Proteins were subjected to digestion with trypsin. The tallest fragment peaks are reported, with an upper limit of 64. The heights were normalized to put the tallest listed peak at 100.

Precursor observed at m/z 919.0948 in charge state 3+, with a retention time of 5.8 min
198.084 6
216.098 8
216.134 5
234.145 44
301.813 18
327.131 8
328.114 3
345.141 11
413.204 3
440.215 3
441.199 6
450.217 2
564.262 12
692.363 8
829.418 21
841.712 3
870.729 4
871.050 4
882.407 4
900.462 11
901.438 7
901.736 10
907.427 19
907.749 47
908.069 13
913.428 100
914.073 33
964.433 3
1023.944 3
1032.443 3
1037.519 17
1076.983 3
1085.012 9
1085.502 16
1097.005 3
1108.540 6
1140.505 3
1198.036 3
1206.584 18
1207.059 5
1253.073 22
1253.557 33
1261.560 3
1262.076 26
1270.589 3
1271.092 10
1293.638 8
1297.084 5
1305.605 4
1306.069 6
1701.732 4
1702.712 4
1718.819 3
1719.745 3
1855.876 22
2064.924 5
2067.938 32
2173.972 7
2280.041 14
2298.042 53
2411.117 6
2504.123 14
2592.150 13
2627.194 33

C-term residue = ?
Lysine [K].

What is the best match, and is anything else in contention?
1) QSEIETPDRYNEGQAHAHKNTDSK (0.99)

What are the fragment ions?
y2 = 234.145, y4 = 450.217, y5 = 564.262, y6 = 692.363, y7 = 829.418, y8 = 900.462, y9 = 1037.519, y10 = 1108.540, y12 = 1293.638, y16 = 1855.876, y18 = 2067.938, y19(2+) = 1085.012, y20 = 2298.042, y21 = 2411.117, y22(2+) = 1270.589, y23 = 2627.194, b2 = 216.098, b3 = 345.141, b18(2+) = 1032.443, b22(2+) = 1261.560, y2-H2O = 216.134, y20-H2O = 2280.041, y20-H2O(2+) = 1140.505, y22-NH3(2+) = 1262.076, y23-NH3(2+) = 1305.605, b2-H2O = 198.084, b3-H2O = 327.131, b3-NH3 = 328.114, b4-H2O = 440.215, b4-NH3 = 441.199, b15-NH3 = 1701.732, b18-NH3(2+) = 1023.944, b19-H2O = 2173.972, b22-H2O = 2504.123, b22-NH3(2+) = 1253.073, b23-NH3 = 2592.150, precursor-NH3(3+) = 913.428, y22(2+) M+1 = 1271.092

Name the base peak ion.
m/z 913.428 is labelled precursor-NH3(3+), which refers to the whole peptide after loss of ammonia.

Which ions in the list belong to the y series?
y2, y4, y5, y6, y7, y8, y9, y10, y12, y16, y18, y19, y20, y21, y22 and y23.